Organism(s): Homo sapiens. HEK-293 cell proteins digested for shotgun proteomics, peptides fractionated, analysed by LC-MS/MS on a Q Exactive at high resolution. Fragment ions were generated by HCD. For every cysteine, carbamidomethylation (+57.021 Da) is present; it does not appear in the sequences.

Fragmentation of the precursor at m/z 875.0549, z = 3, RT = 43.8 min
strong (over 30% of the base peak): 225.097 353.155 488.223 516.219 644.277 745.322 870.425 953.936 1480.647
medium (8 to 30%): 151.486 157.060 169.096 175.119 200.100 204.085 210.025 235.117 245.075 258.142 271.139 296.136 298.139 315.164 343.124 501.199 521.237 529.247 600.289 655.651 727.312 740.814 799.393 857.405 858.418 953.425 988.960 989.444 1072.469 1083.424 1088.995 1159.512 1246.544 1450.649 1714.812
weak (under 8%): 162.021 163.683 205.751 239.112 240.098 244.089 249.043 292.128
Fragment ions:
175.12 → y1 +R
529.25 → y4 +PCP
600.29 → y5 +A
799.39 → y7 +AQ
870.43 → y8 +A
1072.47 → y10 +SD
1159.51 → y11 +S
1246.54 → y12 +S
1480.65 → y14 +PH
953.43 → y18 2+
988.96 → y19 2+ +A
157.06 → b2-H2O
244.09 → b3-H2O
501.20 → b6-H2O
271.14 → internal AAQ
298.14 → internal PAE
Putative peptide: SSSDAAQAPAEQPHSSSDAAQAPCPR (fairly high)
Bond coverage: 11 of 25 | Protein match: DNA-3-methyladenine glycosylase (MPG, P29372) | Position in protein: 33-58 | Organism: Homo sapiens | Stretches of unproven order: S1-Q7, P9-Q12, P13-H14, S17-D18, A20-Q21, P23-P25